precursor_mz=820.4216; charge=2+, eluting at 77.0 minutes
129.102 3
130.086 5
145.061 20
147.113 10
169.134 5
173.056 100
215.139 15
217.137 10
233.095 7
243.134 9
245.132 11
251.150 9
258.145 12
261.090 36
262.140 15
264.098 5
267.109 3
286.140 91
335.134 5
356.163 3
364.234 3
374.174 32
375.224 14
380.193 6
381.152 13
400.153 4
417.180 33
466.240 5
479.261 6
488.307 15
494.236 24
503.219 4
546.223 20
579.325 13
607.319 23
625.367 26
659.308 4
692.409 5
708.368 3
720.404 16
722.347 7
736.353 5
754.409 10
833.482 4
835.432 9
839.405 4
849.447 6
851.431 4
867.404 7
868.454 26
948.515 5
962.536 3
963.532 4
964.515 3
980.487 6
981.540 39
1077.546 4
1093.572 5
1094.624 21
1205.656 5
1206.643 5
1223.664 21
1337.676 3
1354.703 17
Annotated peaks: y1 +K at 147.113, y2 +D at 262.140, y3 +L at 375.224, y4 +L at 488.307, y5 +H at 625.367, y6 +E at 754.409, y7 +N at 868.454, y8 +L at 981.540, y9 +I at 1094.624, y10 +E at 1223.664, y11 +M at 1354.703, b1 +[+43.0058]-E at 173.056, b2 +I at 286.140, b3 +M at 417.180, b4 +E at 546.223, b5 +I at 659.308, y1-H2O at 129.102, y1-NH3 at 130.086, y7-NH3 at 851.431, y8-H2O at 963.532, y8-NH3 at 964.515, y10-H2O at 1205.656, y10-NH3 at 1206.643, y11-NH3 at 1337.676, a1 at 145.061, a2 at 258.145, internal-EI-CO at 215.139, internal-IM-CO at 217.137, internal-ME-CO at 233.095, internal-EI at 243.134, internal-IM at 245.132, internal-HL at 251.150, internal-ME at 261.090, internal-EH at 267.109, internal-IME-H2O at 356.163, internal-HLL at 364.234, internal-IME at 374.174, internal-EHL at 380.193, internal-NEH at 381.152, internal-HLLD at 479.261, internal-LNEH at 494.236
First choice: [+43.0058]-EIMEILNEHLLDK (99%)
Precursor error: -0.0 ppm | Explained intensity: 82% | From protein: WASH complex subunit 4 (WASHC4, Q2M389) | Location: 663-675 | Observed mass: 1638.829 Da | Residues the ladder does not order: none

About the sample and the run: Sample organism: Homo sapiens. Recorded for this sample: clinical group: histologically normal; time: adult; material: CD4+ T cells; extract: basic reversed-phase peptide fractionation; method: basic reversed-phase fractionation, LTQ Orbitrap Elite; fraction: 23. The peptides result from digestion with trypsin. The experiment used HCD for fragmentation.